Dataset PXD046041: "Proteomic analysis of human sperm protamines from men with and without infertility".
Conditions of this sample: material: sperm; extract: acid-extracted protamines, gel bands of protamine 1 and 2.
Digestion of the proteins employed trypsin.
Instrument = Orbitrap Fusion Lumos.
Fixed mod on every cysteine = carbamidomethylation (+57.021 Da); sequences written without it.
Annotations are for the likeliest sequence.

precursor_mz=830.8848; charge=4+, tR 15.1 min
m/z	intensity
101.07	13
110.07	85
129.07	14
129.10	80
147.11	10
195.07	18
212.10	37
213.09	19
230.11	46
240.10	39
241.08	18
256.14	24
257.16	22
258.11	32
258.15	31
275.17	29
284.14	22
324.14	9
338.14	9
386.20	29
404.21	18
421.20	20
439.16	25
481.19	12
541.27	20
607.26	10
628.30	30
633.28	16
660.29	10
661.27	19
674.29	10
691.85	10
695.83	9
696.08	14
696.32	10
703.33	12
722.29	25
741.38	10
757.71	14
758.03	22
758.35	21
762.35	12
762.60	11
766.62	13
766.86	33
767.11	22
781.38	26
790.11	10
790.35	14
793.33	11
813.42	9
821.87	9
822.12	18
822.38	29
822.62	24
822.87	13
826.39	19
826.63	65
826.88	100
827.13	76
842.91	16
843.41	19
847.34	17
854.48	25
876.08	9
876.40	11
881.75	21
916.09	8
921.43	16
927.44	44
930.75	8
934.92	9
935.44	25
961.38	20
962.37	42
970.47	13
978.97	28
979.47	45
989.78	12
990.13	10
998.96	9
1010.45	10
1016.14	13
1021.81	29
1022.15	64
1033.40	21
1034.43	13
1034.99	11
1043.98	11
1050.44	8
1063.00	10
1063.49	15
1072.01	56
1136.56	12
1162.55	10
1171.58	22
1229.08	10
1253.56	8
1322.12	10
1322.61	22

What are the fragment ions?
147.11 y1 +K
275.17 y2 +Q
404.21 y3 +E
541.27 y4 +H
628.30 y5 +S
741.38 y6 +L
854.48 y7 +L
691.85 y11++
842.91 y14++ +STN
978.97 y17++ +SGQ
1072.01 y19++ +GE
757.71 y20+++ +K
1171.58 y21++ +A
781.38 y21+++
1229.08 y22++ +N(deam)
1322.12 y24++ +GE
881.75 y24+++
1021.81 y27+++ +PWH
258.11 b2 +QE
1050.44 b9
129.10 y1-H2O
257.16 y2-H2O
258.15 y2-NH3
386.20 y3-H2O
970.47 y17-NH3++
1034.99 y18-NH3++
1063.00 y19-H2O++
1063.49 y19-NH3++
240.10 b2-H2O
241.08 b2-NH3
338.14 b3-NH3
660.29 b5-H2O
661.27 b5-NH3
847.34 b7-NH3
961.38 b8-H2O
962.37 b8-NH3
481.19 b8-H2O++
1033.40 b9-NH3
674.29 b12-NH3++
101.07 a1
230.11 a2
826.39 p-H2O++++
826.63 p-NH3++++
256.14 int PW-CO
284.14 int PW
324.14 int WH
421.20 int PWH
439.16 int HGEN(deam)
607.26 int PWHGE
722.29 int PWHGEN(deam)
110.07 imm H
826.88 p-NH3++++ iso1
827.13 p-NH3++++ iso2
843.41 y14++ iso1
979.47 y17++ iso1
1022.15 y27+++ iso1
1322.61 y24++ iso1

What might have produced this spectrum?
QEPWHGEN(deam)AKGESGQSTNREQDLLSHEQK
Confidence: very likely

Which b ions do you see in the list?
b2 and b9.